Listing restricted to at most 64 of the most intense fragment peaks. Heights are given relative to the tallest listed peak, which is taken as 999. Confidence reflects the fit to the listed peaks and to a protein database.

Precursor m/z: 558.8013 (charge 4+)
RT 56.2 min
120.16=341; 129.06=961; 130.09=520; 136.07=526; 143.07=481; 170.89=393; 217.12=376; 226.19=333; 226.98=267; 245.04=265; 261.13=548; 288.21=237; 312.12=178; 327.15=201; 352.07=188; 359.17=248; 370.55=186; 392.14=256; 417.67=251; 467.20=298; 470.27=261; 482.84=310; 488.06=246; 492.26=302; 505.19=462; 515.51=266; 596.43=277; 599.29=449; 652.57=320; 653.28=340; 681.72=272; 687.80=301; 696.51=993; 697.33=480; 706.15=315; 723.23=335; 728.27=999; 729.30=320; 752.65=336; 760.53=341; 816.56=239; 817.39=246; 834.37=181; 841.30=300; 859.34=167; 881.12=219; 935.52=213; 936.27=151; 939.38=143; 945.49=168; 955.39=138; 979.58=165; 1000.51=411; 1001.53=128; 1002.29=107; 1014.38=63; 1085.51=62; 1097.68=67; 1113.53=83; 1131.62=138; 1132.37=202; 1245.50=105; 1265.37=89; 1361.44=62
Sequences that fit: {"KGLNADEISLRPAQSFLMNK": "90%"}
PTMs: none | Formula: C97H162N28O30S | Error: +1.3 ppm | Bonds covered: 8 of 19 | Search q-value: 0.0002 | Observed mass: 2231.176 Da
Peaks accounted for: imm(F) = 120.16 | y1-H2O+ = 129.06 | y2+ = 261.13 | y3+ = 392.14 | b5-NH3+ = 467.20 | y4+ = 505.19 | y10++ = 596.43 | b6+ or b11++ = 599.29 | y11++ = 653.28 | y12++ = 696.51 | b7+ = 728.27 | b7+ iso1 = 729.30 | y14++ = 817.39 | b8+ = 841.30

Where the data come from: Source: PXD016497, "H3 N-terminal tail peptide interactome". Species: Xenopus laevis. Conditions of this sample: material: egg extract; extract: biotinylated H3.3 N-terminal tail peptide pull-down, streptavidin beads. Protease used: trypsin. MS instrument: Orbitrap Fusion | fragmentation: HCD. MS2 resolution: low (0.5 m/z tolerance).